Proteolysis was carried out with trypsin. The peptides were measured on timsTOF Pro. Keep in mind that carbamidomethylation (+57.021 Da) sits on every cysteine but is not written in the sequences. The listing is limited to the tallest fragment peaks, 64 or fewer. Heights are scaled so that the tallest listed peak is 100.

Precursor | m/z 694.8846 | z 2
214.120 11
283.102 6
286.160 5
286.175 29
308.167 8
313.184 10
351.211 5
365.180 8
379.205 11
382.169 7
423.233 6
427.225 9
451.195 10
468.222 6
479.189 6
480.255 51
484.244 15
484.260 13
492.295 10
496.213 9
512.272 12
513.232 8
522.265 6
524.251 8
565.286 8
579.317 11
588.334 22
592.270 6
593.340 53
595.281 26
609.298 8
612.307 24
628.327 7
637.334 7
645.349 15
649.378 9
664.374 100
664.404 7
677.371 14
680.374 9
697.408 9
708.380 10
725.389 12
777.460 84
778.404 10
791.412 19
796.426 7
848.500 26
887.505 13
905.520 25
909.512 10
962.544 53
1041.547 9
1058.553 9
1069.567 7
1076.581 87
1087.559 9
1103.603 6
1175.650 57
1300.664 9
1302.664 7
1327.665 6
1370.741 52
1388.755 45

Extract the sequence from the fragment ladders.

The precursor m/z of 694.8846 at charge 2+ translates to a neutral mass of 1387.755 Da.

y series, C-terminal end first, starting from the mass of water plus a proton (19.018):
y? 286.175: +267.157 = a gap, left open
y? 423.233: +137.058 = H
y? 480.255: +57.022 = G
y? 593.340: +113.085 = L/I
y? 664.374: +71.034 = A
y? 777.460: +113.086 = L/I
y? 848.500: +71.040 = A
y? 905.520: +57.020 = G
y? 962.544: +57.024 = G
y? 1076.581: +114.037 = N
y? 1175.650: +99.069 = V
Last y ion to MH+: 213.11 = a gap, perhaps G + R, or N + V

With a proton (1.007) as the starting point, the b ladder from the N-terminus reads:
b2 214.120: +213.113 = a gap, perhaps G + R, or N + V
b3 313.184: +99.064 = V
b4 427.225: +114.041 = N
b5 484.244: +57.019 = G
b? 612.307: +128.063 = a gap, perhaps Q, or A + G
b? 725.389: +113.082 = L/I
b? 796.426: +71.037 = A
b? 909.512: +113.086 = L/I
b? 1103.603: +194.091 = a gap, perhaps G + H, or P + P
From the last b ion to the whole peptide (MH+ - H2O): 267.15 = a gap, left open

Together the steps give <213.113>VNGGALALGH<267.157>, with each open stretch written as its mass. Read L as L or I.

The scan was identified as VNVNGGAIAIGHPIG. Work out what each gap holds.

The gap of 213.113 is VN, calculated 213.111.
The gap of 267.157 is PIG, calculated 267.158.
Its calculated mass is 1387.757 Da, and the precursor gives 1387.755.

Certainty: 99%
What each peak is: 664.374 y7, 1076.581 y12, 777.460 y8, 1175.650 y13, 962.544 y11, 593.340 y6, 480.255 y5, 1388.755 precursor, 286.175 y3, 848.500 y9, 595.281 b7-NH3, 905.520 y10, 612.307 b7, 588.334 y13++, 484.244 b5, 645.349 y14++, 725.389 b8, 379.205 AIGH internal, 214.120 b2, 313.184 b3, 909.512 b10, 427.225 b4, 524.251 b6-NH3, 796.426 b9, 1103.603 b12, 423.233 y4